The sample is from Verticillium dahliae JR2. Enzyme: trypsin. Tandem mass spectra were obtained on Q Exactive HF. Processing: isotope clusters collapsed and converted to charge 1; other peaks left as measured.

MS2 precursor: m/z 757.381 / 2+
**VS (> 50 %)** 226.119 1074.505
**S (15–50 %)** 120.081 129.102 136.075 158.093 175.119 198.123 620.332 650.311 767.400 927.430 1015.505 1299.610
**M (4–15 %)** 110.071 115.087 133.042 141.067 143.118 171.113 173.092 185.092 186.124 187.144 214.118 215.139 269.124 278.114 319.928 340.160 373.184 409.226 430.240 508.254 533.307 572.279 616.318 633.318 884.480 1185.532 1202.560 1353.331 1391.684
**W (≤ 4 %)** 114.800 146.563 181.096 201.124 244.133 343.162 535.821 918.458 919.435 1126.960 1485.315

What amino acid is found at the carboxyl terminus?
Arginine (R).

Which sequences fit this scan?
LTPQFC(cam)FSSGTLR
ID confidence: 0.90
Alternative assignments: none

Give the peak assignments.
  1074.505 y9
  226.119 int(PQ)
  927.430 y8
  1299.610 y11
  650.311 y11++
  120.081 F immonium
  175.119 y1
  620.332 y6
  767.400 y7
  158.093 y1-NH3
  198.123 int(PQ-CO)
  373.184 int(PQF)
  215.139 b2
  187.144 a2
  1202.560 y10
  1185.532 y10-NH3
  133.042 C(cam) immonium
  533.307 y5

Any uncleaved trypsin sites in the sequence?
None were missed.

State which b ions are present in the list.
b2.

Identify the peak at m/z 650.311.
The peak at m/z 650.311 belongs to y11++, i.e. the last 11 residues (PQFCFSSGTLR), charge 2+.